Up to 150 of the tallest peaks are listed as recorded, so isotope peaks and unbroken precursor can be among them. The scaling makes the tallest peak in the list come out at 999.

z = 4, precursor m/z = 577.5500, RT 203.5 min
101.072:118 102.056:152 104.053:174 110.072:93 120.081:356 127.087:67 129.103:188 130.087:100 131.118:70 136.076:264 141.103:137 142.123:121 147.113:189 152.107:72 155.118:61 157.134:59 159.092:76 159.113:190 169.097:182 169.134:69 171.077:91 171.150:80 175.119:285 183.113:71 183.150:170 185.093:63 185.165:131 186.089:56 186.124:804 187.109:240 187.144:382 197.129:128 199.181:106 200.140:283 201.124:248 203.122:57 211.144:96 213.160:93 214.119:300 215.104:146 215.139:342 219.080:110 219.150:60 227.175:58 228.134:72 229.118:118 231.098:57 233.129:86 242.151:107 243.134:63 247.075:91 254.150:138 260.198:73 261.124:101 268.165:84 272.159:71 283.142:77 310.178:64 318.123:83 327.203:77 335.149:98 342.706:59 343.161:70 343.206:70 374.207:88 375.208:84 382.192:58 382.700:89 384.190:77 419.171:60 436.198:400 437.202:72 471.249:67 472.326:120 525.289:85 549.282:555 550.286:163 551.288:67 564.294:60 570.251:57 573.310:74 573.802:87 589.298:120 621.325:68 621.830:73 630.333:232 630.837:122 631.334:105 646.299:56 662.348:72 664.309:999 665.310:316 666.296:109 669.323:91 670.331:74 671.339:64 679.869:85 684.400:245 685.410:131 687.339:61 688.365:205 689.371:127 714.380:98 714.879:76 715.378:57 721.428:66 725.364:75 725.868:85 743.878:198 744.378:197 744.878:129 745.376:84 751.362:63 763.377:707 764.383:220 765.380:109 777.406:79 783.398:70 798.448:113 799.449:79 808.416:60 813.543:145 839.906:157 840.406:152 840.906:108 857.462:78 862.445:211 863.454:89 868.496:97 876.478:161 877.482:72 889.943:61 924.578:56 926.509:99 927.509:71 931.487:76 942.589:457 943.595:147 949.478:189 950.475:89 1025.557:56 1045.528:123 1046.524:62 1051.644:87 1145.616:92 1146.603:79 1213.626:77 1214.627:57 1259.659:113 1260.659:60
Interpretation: LTGMAFRVPTANVSVVDLTC[+57.0215]R, strong, 90%
Organism: Homo sapiens
Measured neutral mass: 2306.171 Da
Explained peaks: y(5) = 664.31, y(6) = 763.38, y(4) = 549.28, y(3) = 436.20, a(2) = 187.14, immonium F = 120.08, b(2) = 215.14, y(5) isotope = 665.31, y(1) = 175.12, b(12)^2 = 630.33, y(6) isotope = 764.38, y(7) = 862.45, y(8) = 949.48, immonium M = 104.05, y(4) isotope = 550.29, b(8) = 876.48, b(3)-18 = 254.15, b(2)-18 = 197.13, b(12)^2 isotope = 630.84, b(12) = 1259.66, y(6) 2nd isotope = 765.38, b(12)^2 2nd isotope = 631.33, y(2) = 335.15, b(14)-18^2 = 714.38, b(11) = 1145.62, y(8) isotope = 950.48, y(7) isotope = 863.45, b(13)^2 = 679.87, y(2)-17 = 318.12, b(7) = 777.41, int PTAN = 384.19, b(14)-18^2 isotope = 714.88, b(11)^2 = 573.31, b(12)-18^2 isotope = 621.83, y(3) isotope = 437.20, b(8) isotope = 877.48, b(3) = 272.16, b(12)-18^2 = 621.33, y(4) 2nd isotope = 551.29, y(3)-17 = 419.17, b(12) isotope = 1260.66, y(6)^2 = 382.19, b(14)-18^2 2nd isotope = 715.38, y(5)-18 = 646.30

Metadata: Biological source: Homo sapiens. The sample: material: cells; extract: HLA class I bound peptides (immunoprecipitation); fraction: SCX fraction 2. The fragmentation method was HCD.